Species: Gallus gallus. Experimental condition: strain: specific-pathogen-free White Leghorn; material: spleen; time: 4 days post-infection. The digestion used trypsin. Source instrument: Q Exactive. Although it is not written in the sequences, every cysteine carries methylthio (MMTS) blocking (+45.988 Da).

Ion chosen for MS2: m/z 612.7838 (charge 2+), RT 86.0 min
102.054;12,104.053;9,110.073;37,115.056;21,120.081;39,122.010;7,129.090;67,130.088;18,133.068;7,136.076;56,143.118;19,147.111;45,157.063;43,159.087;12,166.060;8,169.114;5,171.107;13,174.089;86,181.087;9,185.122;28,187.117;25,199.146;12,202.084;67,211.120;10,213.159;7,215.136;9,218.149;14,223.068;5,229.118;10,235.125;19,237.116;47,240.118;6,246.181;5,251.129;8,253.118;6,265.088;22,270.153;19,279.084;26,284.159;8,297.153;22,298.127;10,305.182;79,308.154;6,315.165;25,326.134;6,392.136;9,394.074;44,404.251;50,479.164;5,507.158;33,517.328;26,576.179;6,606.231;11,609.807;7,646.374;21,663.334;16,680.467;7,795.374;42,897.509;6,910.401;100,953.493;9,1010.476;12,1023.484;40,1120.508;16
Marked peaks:
m/z 147.111: y1 +K
m/z 218.149: y2 +A
m/z 305.182: y3 +S
m/z 404.251: y4 +V
m/z 517.328: y5 +I
m/z 646.374: y6 +E
m/z 795.374: y7 +C
m/z 910.401: y8 +D
m/z 1023.484: y9 +L
m/z 202.084: b2 +NS
m/z 315.165: b3 +L
m/z 130.088: y1-17
m/z 297.153: b3-18
m/z 174.089: a2
m/z 213.159: int(IV)
m/z 229.118: int(LD)
m/z 394.074: int(DCE)
m/z 507.158: int(LDCE)
m/z 102.054: imm(E)
Assignment: NSLDCEIVSAK
Assignment confidence: 0.99
PTMs: only the fixed ones
Matched intensity: 50%
Cleavages seen: 9 of 10
Protein: Adenylyl cyclase-associated protein (CAP1, A0A1D5Q032)
Location: 417-427
Taxon: Gallus gallus
Observed mass: 1223.553 Da
Residues the ladder does not order: N1-S2